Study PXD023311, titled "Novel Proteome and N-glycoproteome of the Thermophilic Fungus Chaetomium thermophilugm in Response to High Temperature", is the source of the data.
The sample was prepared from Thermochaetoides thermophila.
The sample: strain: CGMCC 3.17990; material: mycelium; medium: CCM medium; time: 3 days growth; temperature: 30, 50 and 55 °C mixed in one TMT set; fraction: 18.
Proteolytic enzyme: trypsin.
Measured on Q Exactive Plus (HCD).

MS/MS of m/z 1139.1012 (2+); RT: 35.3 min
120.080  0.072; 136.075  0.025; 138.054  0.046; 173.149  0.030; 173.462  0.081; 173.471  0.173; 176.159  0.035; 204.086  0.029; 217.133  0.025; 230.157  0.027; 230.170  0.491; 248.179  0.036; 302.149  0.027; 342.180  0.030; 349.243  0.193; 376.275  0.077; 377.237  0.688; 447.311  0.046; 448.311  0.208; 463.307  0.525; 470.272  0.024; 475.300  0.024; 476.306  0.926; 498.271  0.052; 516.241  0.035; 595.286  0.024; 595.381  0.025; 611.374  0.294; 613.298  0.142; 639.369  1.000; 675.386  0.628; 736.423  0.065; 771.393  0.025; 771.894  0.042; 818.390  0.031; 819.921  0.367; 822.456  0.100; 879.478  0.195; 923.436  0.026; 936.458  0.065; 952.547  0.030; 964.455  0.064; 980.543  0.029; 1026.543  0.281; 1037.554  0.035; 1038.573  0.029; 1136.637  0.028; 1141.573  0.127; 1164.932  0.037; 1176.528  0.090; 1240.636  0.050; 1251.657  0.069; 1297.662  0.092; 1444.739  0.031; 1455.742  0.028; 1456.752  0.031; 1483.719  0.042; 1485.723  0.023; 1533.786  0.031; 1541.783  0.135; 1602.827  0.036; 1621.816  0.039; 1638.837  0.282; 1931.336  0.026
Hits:
  (+229.16)-FVYPPFGVDFGFPDK(+229.16)S - 99%
Modifications: a TMT 6/10/11-plex tag on the N-terminus and a TMT 6/10/11-plex tag on K15; Calculated mass: 2276.1923 Da; Mass error: -2.0 ppm; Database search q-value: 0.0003; Organism: Chaetomium thermophilum; Neutral mass: 2276.188 Da
Fragment ions: 120.08 [imm F]; 136.08 [imm Y]; 230.17 [tag ion]; 302.15 [PFG internal]; 342.18 [PPF internal]; 349.24 [a1]; 377.24 [b1]; 448.31 [a2]; 463.31 [y2]; 476.31 [b2]; 498.27 [PPFGV internal]; 516.24 [PFGVD internal]; 611.37 [a3]; 613.30 [PPFGVD internal]; 639.37 [b3]; 675.39 [y4]; 736.42 [b4]; 771.39 [y12²⁺]; 771.89 [y12²⁺ M+1]; 819.92 [y13²⁺]; 822.46 [y5]; 879.48 [y6]; 952.55 [a6]; 980.54 [b6]; 1026.54 [y7]; 1037.55 [b7]; 1136.64 [b8]; 1141.57 [y8]; 1240.64 [y9]; 1251.66 [b9]; 1297.66 [y10]; 1444.74 [y11]; 1455.74 [b11]; 1456.75 [b11 M+1]; 1541.78 [y12]; 1602.83 [b12]; 1621.82 [y13-NH3]; 1638.84 [y13]